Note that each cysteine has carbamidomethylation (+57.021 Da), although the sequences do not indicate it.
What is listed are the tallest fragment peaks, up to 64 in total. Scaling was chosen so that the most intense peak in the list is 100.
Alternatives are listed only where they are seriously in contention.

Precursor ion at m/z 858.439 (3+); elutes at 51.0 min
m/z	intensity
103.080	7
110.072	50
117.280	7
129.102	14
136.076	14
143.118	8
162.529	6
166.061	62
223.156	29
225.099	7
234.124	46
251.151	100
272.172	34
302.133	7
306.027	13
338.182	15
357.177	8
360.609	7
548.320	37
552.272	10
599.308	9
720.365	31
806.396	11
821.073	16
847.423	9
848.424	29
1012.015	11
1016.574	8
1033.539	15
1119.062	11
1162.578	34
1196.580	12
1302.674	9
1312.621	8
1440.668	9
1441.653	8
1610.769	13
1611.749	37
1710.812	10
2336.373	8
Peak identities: 110.07 is immonium H; 136.08 is immonium Y; 223.16 is a2; 225.10 is internal-HS; 251.15 is b2; 272.17 is y2; 302.13 is internal-SVD; 338.18 is b3; 357.18 is internal-DLQ; 548.32 is y4; 552.27 is b5; 720.37 is y6; 847.42 is b8-NH3; 848.42 is y7; 1033.54 is y9; 1440.67 is y12; 1610.77 is y14
Best candidate: IHSVDLQAVGLEDYGKQGDYIPR, 0.90
Formula: C114H177N31O37
Calculated monoisotopic mass: 2572.2922 Da
Bonds covered: 10 of 22
From protein: Acyl-CoA dehydrogenase family member 10 (ACAD10, Q6JQN1)
Residues whose order the peaks leave open: I1-H2, V4-D5, L6-V9, G10-L11, E12-Y14, G15-K16, G18-D19, Y20-I21, P22-R23

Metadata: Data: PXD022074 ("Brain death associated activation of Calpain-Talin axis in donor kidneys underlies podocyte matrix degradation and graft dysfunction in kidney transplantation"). The analysed material came from Homo sapiens. Sample details: run type: fraction series; material: kidney cortex biopsy, pooled; fraction: gel slice 12. Proteolytic enzyme: trypsin. Data acquired on Q Exactive HF.